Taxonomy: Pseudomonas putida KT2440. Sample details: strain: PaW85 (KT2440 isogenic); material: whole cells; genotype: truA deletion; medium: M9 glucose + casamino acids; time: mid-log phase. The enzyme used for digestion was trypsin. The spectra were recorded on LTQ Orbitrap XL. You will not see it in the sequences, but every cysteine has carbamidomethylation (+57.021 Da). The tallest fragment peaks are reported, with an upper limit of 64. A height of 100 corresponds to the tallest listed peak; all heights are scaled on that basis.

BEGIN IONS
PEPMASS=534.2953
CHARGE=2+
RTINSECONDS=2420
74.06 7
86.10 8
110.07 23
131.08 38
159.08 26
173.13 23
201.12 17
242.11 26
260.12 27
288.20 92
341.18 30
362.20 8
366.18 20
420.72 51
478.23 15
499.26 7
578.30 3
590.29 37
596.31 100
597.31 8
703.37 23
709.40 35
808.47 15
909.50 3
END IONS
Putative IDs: {"SATVLPHGTGK": 0.99}
Formula: C46H78N14O15; Monoisotopic mass: 1066.5771 Da; Intensity explained: 62%; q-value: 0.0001; Order not fixed by the main ion series: S1-A2, G8-K11
Peaks accounted for:
74.06 immonium T
86.10 immonium L/I
110.07 immonium H
131.08 a2
159.08 b2
173.13 internal TV-CO
201.12 internal TV
242.11 b3-H2O
260.12 b3
341.18 b4-H2O
362.20 y4
499.26 y5
578.30 y6-H2O
596.31 y6
709.40 y7
808.47 y8
909.50 y9